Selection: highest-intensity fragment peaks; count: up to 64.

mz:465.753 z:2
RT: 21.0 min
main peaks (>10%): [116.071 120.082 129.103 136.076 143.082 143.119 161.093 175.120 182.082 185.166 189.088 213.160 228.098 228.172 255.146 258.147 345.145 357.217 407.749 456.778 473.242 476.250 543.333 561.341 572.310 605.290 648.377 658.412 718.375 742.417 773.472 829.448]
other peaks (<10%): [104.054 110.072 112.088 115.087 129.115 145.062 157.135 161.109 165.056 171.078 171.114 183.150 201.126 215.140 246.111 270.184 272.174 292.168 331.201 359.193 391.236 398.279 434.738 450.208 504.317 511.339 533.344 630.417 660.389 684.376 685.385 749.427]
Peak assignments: 182.08 y1 +Y, 345.15 y2 +Y, 473.24 y3 +K, 572.31 y4 +V, 742.42 y6 +GL, 829.45 y7 +S, 189.09 b2 +TS, 246.11 b3 +G, 359.19 b4 +L, 749.43 b7 +VKY, 171.08 b2-H2O, 228.10 b3-H2O, 161.09 a2, 331.20 a4, 258.15 int. SGL, 270.18 int. GLV, 357.22 int. SGLV, 391.24 int. VKY, 398.28 int. GLVK, 504.32 int. LVKY, 136.08 immonium Y
Best match: TSGLVKYY
P(correct): 0.99
Competing matches: none
Mods: none; Bond coverage: 7 of 7; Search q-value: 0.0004; From protein: ABC-2 type transport system ATP-binding protein (SAMN02745219_00204, A0A1M6AMH7); Residues: 4-11; Stretches of unproven order: none

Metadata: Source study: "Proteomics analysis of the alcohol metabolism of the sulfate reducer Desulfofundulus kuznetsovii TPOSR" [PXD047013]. Species: Desulfofundulus sp. TPOSR. The sample: strain: TPOSR (DSM 110707); genome: GCF_011393055.1; material: cells; treatment: methanol (20 mM) as electron donor; time: mid-exponential phase. Digestion: trypsin. The peptide ions were fragmented by HCD; the mass spectrometer was Orbitrap Exploris 480.